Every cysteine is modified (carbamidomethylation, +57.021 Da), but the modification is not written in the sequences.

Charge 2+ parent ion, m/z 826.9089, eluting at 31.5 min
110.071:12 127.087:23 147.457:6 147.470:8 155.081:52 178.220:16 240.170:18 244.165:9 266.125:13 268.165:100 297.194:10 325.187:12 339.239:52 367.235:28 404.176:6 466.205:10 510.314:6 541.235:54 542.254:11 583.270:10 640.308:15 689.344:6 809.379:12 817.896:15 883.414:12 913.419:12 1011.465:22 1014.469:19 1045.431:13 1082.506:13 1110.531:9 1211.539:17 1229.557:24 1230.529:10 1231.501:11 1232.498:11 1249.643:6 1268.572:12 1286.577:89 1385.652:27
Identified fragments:
- 404.176: y4
- 541.235: y5 +H
- 640.308: y6 +V
- 913.419: y8 +CL
- 1014.469: y9 +T
- 1229.557: y11 +SQ
- 1286.577: y12 +G
- 1385.652: y13 +V
- 155.081: b2 +GP
- 268.165: b3 +L
- 367.235: b4 +V
- 1249.643: b12
- 689.344: b13(2+) +Q
- 1211.539: y11-H2O
- 1268.572: y12-H2O
- 127.087: a2
- 240.170: a3
- 339.239: a4
- 817.896: p-H2O(2+)
- 266.125: HQ internal
- 466.205: HQAE internal
- 110.071: imm H
Match: GPLVGSQTCLVHQAEG (confidence 99%)
PTMs: only the fixed ones
Theoretical neutral mass: 1651.7988 Da
Mass error: +2.7 ppm
Share of listed intensity explained: 75%
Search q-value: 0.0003

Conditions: Sample conditions: run type: standard; material: synthetic tryptic peptide pool. Instrument = Orbitrap Fusion ETD; fragmentation = HCD. Material: synthetic peptides.